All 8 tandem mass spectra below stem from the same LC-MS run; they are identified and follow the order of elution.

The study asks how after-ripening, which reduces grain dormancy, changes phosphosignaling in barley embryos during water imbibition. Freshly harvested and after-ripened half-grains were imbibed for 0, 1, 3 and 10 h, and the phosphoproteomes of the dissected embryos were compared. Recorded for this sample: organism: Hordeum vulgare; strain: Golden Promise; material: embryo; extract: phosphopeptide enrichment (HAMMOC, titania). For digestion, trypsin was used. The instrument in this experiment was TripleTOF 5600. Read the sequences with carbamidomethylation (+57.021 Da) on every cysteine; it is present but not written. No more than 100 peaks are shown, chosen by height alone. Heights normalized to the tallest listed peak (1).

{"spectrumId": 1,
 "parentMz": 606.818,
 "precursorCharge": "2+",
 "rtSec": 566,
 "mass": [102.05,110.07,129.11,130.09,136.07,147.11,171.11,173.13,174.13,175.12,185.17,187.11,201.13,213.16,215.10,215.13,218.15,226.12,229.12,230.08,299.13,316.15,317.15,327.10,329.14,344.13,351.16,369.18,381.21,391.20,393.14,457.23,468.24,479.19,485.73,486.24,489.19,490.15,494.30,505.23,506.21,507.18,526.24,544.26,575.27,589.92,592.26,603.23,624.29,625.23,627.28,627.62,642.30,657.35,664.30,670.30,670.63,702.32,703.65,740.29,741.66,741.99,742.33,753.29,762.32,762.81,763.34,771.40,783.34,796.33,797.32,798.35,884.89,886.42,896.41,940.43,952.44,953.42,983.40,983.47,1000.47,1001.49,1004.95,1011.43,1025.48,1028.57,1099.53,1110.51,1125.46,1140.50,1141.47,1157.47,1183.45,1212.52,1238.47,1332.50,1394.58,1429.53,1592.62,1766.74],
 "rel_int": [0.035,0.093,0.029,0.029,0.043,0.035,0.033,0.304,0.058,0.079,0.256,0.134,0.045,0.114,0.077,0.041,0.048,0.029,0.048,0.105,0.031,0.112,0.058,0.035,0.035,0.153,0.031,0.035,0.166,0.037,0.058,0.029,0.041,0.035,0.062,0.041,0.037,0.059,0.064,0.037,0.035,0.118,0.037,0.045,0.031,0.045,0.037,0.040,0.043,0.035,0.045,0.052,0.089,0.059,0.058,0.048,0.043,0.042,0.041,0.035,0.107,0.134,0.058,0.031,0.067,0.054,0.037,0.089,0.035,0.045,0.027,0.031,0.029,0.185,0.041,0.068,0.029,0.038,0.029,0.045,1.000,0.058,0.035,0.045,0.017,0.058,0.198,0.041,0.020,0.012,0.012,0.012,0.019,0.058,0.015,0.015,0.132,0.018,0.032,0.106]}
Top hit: IVNDNYLYAK, fairly high, 90% / IVNDNYIYAK, very low, 10%
The sequence fits with Ile and with Leu.
Calculated monoisotopic mass: 1211.6186 Da
Matched peaks, taking the likeliest candidate: 136.07 -> immonium Y; 147.11 -> y1; 185.17 -> a2; 201.13 -> y2-NH3; 213.16 -> b2; 218.15 -> y2; 381.21 -> y3; 391.20 -> internal-NYL; 393.14 -> internal-DNY; 494.30 -> y4; 507.18 -> internal-NDNY; 657.35 -> y5; 702.32 -> b6-NH3; 771.40 -> y6; 886.42 -> y7; 1000.47 -> y8; 1099.53 -> y9

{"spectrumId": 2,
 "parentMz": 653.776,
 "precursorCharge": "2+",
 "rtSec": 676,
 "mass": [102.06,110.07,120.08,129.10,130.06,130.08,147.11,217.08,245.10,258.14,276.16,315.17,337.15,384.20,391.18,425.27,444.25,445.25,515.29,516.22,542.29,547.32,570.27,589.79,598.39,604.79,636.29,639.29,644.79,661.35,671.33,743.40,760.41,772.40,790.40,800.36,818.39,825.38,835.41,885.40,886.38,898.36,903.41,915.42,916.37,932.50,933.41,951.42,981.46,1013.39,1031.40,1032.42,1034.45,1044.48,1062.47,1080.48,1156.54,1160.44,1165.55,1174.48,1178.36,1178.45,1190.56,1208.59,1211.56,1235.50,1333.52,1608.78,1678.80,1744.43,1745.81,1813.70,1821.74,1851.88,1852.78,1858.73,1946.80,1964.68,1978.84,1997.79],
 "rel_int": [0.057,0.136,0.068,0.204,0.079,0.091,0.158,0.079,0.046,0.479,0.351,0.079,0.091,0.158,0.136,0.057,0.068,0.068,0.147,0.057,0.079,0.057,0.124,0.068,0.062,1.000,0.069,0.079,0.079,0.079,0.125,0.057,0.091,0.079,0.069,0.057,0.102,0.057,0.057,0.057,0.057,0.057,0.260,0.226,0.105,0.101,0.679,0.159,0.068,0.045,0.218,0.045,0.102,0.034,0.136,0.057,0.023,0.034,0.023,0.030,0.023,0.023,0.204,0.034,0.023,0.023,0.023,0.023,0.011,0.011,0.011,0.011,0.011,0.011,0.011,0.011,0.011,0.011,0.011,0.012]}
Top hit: RASS(ph)WTFDEK, fairly high, 90% / RAS(ph)SWTFDEK, very low, 5%
The peaks do not settle the modification site.
Calculated monoisotopic mass: 1305.5391 Da
Matched peaks, taking the likeliest candidate: 120.08 -> immonium F; 129.10 -> y1-H2O; 130.08 -> y1-NH3; 147.11 -> y1; 258.14 -> y2-H2O; 276.16 -> y2; 315.17 -> b3; 384.20 -> b4-H3PO4; 391.18 -> y3; 570.27 -> b5-H3PO4; 604.79 -> precursor-H3PO4++; 639.29 -> y5; 671.33 -> b6-H3PO4; 818.39 -> b7-H3PO4; 825.38 -> y6; 898.36 -> b7-H2O; 916.37 -> b7; 933.41 -> b8-H3PO4; 1013.39 -> b8-H2O; 1031.40 -> b8; 1062.47 -> b9-H3PO4; 1160.44 -> b9

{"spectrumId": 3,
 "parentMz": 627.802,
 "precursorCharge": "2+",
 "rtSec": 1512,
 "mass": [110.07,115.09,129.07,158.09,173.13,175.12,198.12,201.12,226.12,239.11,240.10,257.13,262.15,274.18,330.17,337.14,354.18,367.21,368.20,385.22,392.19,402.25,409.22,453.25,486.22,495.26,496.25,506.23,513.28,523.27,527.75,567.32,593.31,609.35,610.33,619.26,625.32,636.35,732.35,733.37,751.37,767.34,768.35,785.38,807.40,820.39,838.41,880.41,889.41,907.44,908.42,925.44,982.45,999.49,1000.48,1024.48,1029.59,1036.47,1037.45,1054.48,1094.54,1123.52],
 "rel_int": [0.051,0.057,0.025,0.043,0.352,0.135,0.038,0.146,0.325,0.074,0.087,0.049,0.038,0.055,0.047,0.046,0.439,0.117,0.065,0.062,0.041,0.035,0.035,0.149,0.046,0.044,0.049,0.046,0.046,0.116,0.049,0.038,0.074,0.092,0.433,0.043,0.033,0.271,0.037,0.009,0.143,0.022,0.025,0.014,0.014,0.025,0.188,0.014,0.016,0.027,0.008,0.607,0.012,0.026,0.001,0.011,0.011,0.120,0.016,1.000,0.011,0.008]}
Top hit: SIESSDLNFSR, high, 98%
Calculated monoisotopic mass: 1253.5888 Da
Matched peaks: 158.09 -> y1-NH3; 173.13 -> a2; 175.12 -> y1; 201.12 -> b2; 262.15 -> y2; 330.17 -> b3; 392.19 -> y3-NH3; 409.22 -> y3; 486.22 -> b5-H2O; 506.23 -> y4-NH3; 523.27 -> y4; 527.75 -> y9++; 619.26 -> b6; 636.35 -> y5; 732.35 -> b7; 733.37 -> y6-H2O; 751.37 -> y6; 820.39 -> y7-H2O; 838.41 -> y7; 907.44 -> y8-H2O; 908.42 -> y8-NH3; 925.44 -> y8; 1036.47 -> y9-H2O; 1037.45 -> y9-NH3; 1054.48 -> y9

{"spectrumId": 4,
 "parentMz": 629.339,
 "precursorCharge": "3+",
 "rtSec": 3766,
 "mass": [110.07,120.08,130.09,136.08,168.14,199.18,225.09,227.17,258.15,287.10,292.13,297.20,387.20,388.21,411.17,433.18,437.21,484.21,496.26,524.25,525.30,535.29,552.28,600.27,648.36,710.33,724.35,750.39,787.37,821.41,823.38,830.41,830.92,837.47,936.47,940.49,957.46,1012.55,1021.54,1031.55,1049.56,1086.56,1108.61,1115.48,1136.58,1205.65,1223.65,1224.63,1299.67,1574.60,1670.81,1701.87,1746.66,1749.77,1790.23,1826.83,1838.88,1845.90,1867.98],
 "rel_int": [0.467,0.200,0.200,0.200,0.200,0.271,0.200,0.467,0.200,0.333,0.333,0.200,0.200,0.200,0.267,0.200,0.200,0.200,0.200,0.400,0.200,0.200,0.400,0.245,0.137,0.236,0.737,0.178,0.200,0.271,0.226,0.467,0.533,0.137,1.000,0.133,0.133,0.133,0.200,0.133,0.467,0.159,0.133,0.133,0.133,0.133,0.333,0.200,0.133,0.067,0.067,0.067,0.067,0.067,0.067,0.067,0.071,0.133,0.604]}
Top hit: IIDAIHSGELLTANYQK, fairly high, 90%
Calculated monoisotopic mass: 1884.9945 Da
Matched peaks: 110.07 -> immonium H; 130.09 -> y1-NH3; 136.08 -> immonium Y; 199.18 -> a2; 225.09 -> internal-HS; 227.17 -> b2; 258.15 -> y2-NH3; 292.13 -> internal-YQ; 437.21 -> internal-DAIH; 552.28 -> y4; 724.35 -> y6; 821.41 -> y15-H2O++; 830.41 -> y15++; 936.47 -> b9; 1031.55 -> b10-H2O; 1049.56 -> b10; 1136.58 -> y10; 1223.65 -> y11

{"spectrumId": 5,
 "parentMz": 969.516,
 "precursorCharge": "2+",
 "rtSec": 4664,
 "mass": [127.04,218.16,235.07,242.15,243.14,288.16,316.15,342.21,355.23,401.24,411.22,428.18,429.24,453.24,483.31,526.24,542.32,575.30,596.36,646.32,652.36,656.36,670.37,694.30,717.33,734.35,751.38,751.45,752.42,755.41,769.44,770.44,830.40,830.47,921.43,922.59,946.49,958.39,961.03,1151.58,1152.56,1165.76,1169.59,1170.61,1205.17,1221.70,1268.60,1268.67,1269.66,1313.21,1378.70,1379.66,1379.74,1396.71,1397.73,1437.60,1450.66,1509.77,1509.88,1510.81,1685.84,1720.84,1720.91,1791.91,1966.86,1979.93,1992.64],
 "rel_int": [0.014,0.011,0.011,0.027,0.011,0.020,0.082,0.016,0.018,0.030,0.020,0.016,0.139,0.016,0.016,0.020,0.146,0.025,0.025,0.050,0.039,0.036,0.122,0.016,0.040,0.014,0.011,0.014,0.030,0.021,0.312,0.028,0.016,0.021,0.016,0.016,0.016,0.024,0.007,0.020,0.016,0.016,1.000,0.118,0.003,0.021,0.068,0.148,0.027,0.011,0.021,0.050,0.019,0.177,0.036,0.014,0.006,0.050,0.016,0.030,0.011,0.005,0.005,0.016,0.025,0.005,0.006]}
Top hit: SDILIQVPNGALAGGGGEAAK, fairly high, 90%
Calculated monoisotopic mass: 1937.0218 Da
Matched peaks: 288.16 -> a3; 316.15 -> b3; 355.23 -> internal-LIQ; 401.24 -> a4; 411.22 -> b4-H2O; 429.24 -> b4; 542.32 -> b5; 646.32 -> y8; 652.36 -> b6-H2O; 670.37 -> b6; 751.45 -> b7-H2O; 752.42 -> b7-NH3; 755.41 -> y17++; 769.44 -> b7; 770.44 -> b7 isotope; 1151.58 -> y14-H2O; 1152.56 -> y14-NH3; 1169.59 -> y14; 1221.70 -> b12; 1268.67 -> y15; 1378.70 -> y16-H2O; 1396.71 -> y16; 1397.73 -> y16 isotope; 1509.77 -> y17; 1720.91 -> b19; 1791.91 -> b20

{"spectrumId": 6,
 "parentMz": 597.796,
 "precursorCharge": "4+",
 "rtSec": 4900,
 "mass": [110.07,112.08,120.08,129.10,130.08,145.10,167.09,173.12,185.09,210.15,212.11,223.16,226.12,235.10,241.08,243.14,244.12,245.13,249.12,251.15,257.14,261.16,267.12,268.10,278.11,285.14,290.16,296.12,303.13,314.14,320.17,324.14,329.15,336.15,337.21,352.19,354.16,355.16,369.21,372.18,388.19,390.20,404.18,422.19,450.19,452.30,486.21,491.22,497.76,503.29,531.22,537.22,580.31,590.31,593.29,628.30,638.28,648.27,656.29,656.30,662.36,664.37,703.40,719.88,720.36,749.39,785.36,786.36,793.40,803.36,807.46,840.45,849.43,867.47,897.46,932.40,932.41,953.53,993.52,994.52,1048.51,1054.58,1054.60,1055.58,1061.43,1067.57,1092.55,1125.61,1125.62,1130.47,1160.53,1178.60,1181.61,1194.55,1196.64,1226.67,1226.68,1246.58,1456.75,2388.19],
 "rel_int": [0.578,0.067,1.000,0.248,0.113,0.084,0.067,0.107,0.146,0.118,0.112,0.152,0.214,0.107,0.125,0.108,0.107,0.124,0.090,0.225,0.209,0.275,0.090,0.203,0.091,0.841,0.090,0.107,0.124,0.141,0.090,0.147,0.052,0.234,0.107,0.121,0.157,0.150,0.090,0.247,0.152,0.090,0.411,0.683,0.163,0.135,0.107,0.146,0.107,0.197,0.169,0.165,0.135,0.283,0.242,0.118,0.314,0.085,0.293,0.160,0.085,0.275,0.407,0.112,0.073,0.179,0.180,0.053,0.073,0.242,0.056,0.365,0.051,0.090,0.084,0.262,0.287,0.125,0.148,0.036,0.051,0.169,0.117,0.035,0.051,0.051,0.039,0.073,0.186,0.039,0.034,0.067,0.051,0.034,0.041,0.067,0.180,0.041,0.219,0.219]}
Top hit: FHHFSFEETTATIHLSLENK, high, 99%
Calculated monoisotopic mass: 2387.1546 Da
Matched peaks: 110.07 -> immonium H; 120.08 -> immonium F; 129.10 -> y1-H2O; 223.16 -> internal-IH-CO; 243.14 -> y4-H2O++; 244.12 -> y2-NH3; 251.15 -> internal-IH; 257.14 -> a2; 261.16 -> y2; 267.12 -> b2-H2O; 285.14 -> b2; 372.18 -> y3-H2O; 390.20 -> y3; 404.18 -> b3-H2O; 422.19 -> b3; 503.29 -> y4; 531.22 -> b8++; 590.31 -> y5; 593.29 -> precursor-H2O++++; 638.28 -> b5-H2O; 656.29 -> b5; 664.37 -> y12++; 703.40 -> y6; 719.88 -> y13-H2O++; 720.36 -> y13-NH3++; 785.36 -> b6-H2O; 786.36 -> b6-H2O isotope; 793.40 -> y14++; 803.36 -> b6; 840.45 -> y7; 932.40 -> b7; 953.53 -> y8; 1054.58 -> y9; 1055.58 -> y9 isotope; 1061.43 -> b8; 1125.62 -> y10; 1226.68 -> y11; 1456.75 -> y13

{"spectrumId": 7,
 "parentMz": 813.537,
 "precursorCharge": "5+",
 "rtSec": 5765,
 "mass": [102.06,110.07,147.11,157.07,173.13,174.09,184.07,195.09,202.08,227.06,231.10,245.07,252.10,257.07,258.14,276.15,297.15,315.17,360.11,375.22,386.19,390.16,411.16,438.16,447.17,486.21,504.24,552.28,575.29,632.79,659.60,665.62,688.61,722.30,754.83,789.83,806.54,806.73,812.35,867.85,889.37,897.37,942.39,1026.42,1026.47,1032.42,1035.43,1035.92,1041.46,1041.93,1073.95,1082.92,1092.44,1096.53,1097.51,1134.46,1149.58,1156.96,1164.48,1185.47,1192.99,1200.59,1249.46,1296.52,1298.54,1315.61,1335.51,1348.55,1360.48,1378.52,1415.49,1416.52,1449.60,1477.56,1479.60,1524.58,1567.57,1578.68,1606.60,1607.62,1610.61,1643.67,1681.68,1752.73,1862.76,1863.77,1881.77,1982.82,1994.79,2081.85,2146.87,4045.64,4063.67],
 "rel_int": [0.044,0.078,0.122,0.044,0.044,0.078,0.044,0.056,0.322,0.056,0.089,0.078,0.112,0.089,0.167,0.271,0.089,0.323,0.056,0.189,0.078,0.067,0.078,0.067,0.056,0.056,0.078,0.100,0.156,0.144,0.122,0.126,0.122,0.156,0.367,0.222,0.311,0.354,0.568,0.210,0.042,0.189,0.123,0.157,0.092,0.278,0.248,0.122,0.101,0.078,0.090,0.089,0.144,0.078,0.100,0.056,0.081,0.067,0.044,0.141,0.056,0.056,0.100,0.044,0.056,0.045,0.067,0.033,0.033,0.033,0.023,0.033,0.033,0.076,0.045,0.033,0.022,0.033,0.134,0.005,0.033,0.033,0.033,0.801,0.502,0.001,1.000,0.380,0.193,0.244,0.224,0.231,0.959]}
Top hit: NSIAGHGHDHDHGQDTGGSNSTEEDEDDAAM(ox)REAEVEK, fairly high, 90%
Calculated monoisotopic mass: 4062.6390 Da
Matched peaks: 110.07 -> immonium H; 147.11 -> y1; 174.09 -> a2; 195.09 -> internal-GH; 202.08 -> b2; 231.10 -> internal-TE; 258.14 -> y2-H2O; 276.15 -> y2; 315.17 -> b3; 360.11 -> internal-DED; 375.22 -> y3; 390.16 -> internal-HDH; 447.17 -> internal-HGHD; 504.24 -> y8++; 575.29 -> y10++; 632.79 -> y11++; 665.62 -> b20+++; 754.83 -> y13++; 789.83 -> b15++; 867.85 -> y15-H2O++; 897.37 -> b18++; 1026.42 -> y18-H2O++; 1026.47 -> b10; 1032.42 -> b21-H2O++; 1035.43 -> y18++; 1092.44 -> y19++; 1164.48 -> y21++; 1192.99 -> y22++; 1200.59 -> y11-CH4SO; 1578.68 -> b15; 1752.73 -> y15; 1862.76 -> b19-H2O; 1863.77 -> b19-H2O isotope; 1881.77 -> y16; 1982.82 -> y17; 1994.79 -> b20; 2081.85 -> b21; 4063.67 -> precursor

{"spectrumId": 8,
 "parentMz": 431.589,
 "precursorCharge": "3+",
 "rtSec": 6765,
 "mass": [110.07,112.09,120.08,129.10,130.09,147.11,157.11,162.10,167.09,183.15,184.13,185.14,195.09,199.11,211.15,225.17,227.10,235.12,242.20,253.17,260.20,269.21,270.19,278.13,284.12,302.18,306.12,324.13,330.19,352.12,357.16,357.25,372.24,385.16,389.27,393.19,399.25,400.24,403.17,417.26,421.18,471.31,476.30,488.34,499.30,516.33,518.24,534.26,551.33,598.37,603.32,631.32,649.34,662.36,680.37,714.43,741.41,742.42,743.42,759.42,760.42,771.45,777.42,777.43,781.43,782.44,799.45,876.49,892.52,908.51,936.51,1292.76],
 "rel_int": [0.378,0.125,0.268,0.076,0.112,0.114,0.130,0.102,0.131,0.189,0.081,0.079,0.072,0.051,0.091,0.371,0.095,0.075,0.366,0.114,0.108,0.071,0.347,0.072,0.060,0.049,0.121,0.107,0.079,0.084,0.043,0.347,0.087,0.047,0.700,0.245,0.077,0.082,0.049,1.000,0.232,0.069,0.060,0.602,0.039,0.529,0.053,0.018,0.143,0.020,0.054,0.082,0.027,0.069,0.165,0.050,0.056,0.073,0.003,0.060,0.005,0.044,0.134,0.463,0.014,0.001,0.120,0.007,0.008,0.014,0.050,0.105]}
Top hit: RIFVPEGHPLK, high, 99%
Calculated monoisotopic mass: 1291.7401 Da
Matched peaks: 110.07 -> immonium H; 112.09 -> immonium R-NH3; 120.08 -> immonium F; 129.10 -> y1-H2O; 130.09 -> y1-NH3; 147.11 -> y1; 167.09 -> internal-GH-CO; 183.15 -> internal-PL-CO; 195.09 -> internal-GH; 199.11 -> internal-PE-CO; 211.15 -> internal-PL; 227.10 -> internal-PE; 235.12 -> internal-HP; 242.20 -> a2; 253.17 -> b2-NH3; 260.20 -> y2; 270.19 -> b2; 284.12 -> internal-PEG; 306.12 -> internal-EGH-H2O; 324.13 -> internal-EGH; 357.25 -> y3; 389.27 -> a3; 399.25 -> b3-H2O; 400.24 -> b3-NH3; 417.26 -> b3; 421.18 -> internal-PEGH; 476.30 -> y4-H2O; 488.34 -> a4; 499.30 -> b4-NH3; 516.33 -> b4; 518.24 -> internal-PEGHP; 551.33 -> y5; 631.32 -> internal-PEGHPL; 662.36 -> y6-H2O; 680.37 -> y6; 714.43 -> a6; 742.42 -> b6; 743.42 -> b6 isotope; 759.42 -> y7-H2O; 760.42 -> y7-H2O isotope; 771.45 -> a7; 777.43 -> y7; 781.43 -> b7-H2O; 782.44 -> b7-H2O isotope; 799.45 -> b7; 876.49 -> y8; 908.51 -> a8; 936.51 -> b8; 1292.76 -> precursor